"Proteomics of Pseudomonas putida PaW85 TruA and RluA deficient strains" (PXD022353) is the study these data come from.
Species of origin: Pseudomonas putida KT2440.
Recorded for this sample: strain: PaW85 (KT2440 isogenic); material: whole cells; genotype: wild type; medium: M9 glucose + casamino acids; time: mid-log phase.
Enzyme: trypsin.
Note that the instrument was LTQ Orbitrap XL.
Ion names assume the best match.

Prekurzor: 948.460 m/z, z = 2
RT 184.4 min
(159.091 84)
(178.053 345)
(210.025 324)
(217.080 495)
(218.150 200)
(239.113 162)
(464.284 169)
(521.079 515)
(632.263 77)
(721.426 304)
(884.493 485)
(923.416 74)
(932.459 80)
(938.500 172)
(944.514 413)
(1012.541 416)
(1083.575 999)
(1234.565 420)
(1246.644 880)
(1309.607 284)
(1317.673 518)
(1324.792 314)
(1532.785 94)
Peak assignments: 218.150 (y2), 464.284 (y4), 721.426 (y7), 884.493 (y8), 1012.541 (y9), 1083.575 (y10), 1246.644 (y11), 1317.673 (y12), 1532.785 (y15), 217.080 (b2), 632.263 (b7-H2O)
Top hit: SEFGGTAYAQYGSLFVAK - secure
Modified residues: none
Formula: C88H126N20O27
Share of listed intensity explained: 59%
Bonds covered: 10 of 17
Protein: Ancillary SecYEG translocon subunit (PP_0855, Q88PJ5)
Protein positions: 83-100
Measured neutral mass: 1894.905 Da
Stretches of unproven order: S1-E2, G4-T6, G12-L14, F15-V16, A17-K18